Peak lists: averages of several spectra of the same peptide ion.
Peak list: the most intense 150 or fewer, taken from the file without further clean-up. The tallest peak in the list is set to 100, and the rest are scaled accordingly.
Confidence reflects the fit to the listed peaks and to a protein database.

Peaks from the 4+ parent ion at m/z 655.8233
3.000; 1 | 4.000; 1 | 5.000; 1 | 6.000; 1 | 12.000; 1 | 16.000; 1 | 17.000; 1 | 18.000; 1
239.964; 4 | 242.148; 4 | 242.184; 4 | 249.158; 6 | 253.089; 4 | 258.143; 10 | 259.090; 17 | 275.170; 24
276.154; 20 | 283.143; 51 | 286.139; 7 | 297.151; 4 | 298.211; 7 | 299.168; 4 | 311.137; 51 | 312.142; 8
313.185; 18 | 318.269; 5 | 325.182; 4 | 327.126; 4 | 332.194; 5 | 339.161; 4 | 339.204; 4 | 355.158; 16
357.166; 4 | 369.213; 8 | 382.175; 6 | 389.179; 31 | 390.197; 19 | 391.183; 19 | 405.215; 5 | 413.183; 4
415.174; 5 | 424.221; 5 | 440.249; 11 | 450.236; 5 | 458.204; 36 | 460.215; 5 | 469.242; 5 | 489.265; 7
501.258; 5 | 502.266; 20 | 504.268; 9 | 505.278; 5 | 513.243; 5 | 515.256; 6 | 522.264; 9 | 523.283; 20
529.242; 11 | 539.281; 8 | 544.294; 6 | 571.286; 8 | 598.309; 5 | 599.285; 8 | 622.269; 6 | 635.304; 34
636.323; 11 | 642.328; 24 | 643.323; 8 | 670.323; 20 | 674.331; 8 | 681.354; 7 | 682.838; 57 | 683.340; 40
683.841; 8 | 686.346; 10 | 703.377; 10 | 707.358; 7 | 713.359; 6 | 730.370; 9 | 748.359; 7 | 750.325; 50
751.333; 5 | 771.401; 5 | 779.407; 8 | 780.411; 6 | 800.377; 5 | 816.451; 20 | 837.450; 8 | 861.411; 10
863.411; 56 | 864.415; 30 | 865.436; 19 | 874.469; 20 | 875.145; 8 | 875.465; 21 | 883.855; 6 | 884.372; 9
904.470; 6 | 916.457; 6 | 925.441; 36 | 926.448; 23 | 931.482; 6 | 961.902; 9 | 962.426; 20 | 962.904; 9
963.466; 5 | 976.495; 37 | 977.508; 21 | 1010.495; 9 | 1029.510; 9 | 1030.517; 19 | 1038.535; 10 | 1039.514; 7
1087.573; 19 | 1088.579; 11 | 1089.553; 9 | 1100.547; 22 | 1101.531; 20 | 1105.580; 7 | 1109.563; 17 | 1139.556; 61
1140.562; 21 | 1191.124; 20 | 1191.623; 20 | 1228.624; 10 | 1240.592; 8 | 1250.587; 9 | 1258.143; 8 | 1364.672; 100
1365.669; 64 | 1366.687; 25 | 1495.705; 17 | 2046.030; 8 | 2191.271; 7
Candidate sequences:
1. FYFIAPDALAM[Oxidation]PQYILDMLDEK [99%]
Mods: oxidation on M11 | Chemical formula: C123H182N24O35S2 | Matched intensity: 57% | Bonds covered: 16 of 21 | Source protein: Aspartate carbamoyltransferase catalytic subunit (pyrB, P0A786)
Explained peaks: 276.154 y2+, 391.183 y3+, 504.268 y4+, 635.304 y5+, 750.325 y6+, 863.411 y7+, 976.495 y8+, 1139.556 y9+, 1364.672 y11+, 682.838 y11++, 311.137 b2+, 458.204 b3+, 571.286 b4+, 642.328 b5+, 925.441 b8+, 1038.535 b9+, 1109.563 b10+, 258.143 y2-H2O+, 1250.587 y10-NH3+, 674.331 y11-NH3++, 283.143 a2+, 332.194 int(FIA), 355.158 int(APDA), 389.179 int(PQY), 405.215 int(QYI), 424.221 int(YFI), 502.266 int(PQYI), 730.370 int(PQYILD), 312.142 b2+ 13C, 505.278 y4+ 13C, 643.323 b5+ 13C, 683.340 y11++ 13C, 683.841 y11++ 13C2, 751.333 y6+ 13C, 864.415 y7+ 13C, 926.448 b8+ 13C, 977.508 y8+ 13C, 1140.562 y9+ 13C, 1365.669 y11+ 13C, 1366.687 y11+ 13C2

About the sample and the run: Material from Escherichia coli was analysed. The peptide ions were fragmented by HCD.